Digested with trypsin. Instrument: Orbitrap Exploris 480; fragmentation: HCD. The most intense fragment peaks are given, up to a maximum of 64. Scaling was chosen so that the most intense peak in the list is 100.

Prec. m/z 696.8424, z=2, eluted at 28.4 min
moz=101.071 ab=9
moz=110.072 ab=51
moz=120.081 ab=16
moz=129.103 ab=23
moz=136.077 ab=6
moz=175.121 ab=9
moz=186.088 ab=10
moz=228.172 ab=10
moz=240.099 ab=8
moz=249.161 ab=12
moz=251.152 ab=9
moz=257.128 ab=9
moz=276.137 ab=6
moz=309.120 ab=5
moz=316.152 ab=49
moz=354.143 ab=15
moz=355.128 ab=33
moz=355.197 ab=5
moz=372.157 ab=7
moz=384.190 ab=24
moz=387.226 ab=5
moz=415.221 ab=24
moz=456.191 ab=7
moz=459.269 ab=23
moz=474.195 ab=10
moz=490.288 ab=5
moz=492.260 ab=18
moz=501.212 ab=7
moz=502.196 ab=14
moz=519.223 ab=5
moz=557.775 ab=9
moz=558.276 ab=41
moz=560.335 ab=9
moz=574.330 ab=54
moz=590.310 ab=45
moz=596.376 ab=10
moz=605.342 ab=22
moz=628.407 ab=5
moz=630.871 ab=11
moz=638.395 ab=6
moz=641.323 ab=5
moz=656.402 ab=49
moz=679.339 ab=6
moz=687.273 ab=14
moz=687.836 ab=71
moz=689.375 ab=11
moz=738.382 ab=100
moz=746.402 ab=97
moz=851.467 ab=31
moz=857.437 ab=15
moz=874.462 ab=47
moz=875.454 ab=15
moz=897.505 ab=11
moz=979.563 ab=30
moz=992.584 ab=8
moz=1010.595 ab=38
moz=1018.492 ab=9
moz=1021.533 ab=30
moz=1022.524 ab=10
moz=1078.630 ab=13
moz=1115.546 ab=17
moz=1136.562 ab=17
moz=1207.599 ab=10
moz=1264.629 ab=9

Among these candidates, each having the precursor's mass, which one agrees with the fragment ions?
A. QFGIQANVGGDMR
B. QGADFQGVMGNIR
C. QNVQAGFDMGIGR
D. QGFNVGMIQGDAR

Choose B, QGADFQGVMGNIR.

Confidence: confident
Explained peaks:
101.07	a1
120.08	imm F
175.12	y1
186.09	b2
240.10	b3-NH3
257.13	b3
276.14	int. FQ
354.14	b4-H2O
355.13	b4-NH3
372.16	b4
459.27	y4
501.21	b5-H2O
502.20	b5-NH3
519.22	b5
590.31	y5
687.27	b7-NH3
687.84	precursor-H2O 2+
689.38	y6
746.40	y7
857.44	y8-NH3
874.46	y8
1021.53	y9
1136.56	y10
1207.60	y11
1264.63	y12